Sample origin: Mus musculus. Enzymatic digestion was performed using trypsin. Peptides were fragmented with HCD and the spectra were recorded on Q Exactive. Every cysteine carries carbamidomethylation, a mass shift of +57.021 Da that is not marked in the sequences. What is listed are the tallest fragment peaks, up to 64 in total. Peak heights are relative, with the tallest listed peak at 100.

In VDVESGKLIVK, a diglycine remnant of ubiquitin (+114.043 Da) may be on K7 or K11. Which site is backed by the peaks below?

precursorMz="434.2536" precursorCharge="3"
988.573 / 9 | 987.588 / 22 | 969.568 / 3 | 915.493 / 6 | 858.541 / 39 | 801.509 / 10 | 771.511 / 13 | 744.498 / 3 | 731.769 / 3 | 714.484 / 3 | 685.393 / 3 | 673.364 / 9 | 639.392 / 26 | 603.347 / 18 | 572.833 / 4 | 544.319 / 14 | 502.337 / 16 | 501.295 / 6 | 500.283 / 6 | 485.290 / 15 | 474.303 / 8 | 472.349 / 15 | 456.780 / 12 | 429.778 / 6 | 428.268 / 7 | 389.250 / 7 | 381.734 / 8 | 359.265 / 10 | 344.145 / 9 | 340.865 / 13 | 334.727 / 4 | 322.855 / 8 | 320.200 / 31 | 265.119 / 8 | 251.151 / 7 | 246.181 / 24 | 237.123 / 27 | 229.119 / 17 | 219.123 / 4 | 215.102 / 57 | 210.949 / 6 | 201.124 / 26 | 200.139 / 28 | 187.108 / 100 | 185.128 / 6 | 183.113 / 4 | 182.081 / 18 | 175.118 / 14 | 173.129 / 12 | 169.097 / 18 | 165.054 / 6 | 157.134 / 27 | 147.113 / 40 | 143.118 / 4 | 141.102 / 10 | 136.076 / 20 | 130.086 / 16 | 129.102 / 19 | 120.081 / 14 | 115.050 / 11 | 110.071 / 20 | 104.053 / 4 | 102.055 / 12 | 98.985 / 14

Fits K7, not K11: y1 at 147.113, y2 at 246.181 and y4 at 472.349. So it is K7: VDVESGK(+114.04)LIVK.

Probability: 0.99
Fragment matches: 187.108 a2, 215.102 b2, 147.113 y1, 858.541 y7, 246.181 y2, 987.588 y8, 129.102 y1-H2O, 130.086 y1-NH3, 485.290 y8-H2O 2+, 472.349 y4, 771.511 y6, 102.055 immonium E, 359.265 y3, 344.145 internal DVE, 500.283 internal SGK(+114.04)L, 429.778 y7 2+, 714.484 y5, 969.568 y8-H2O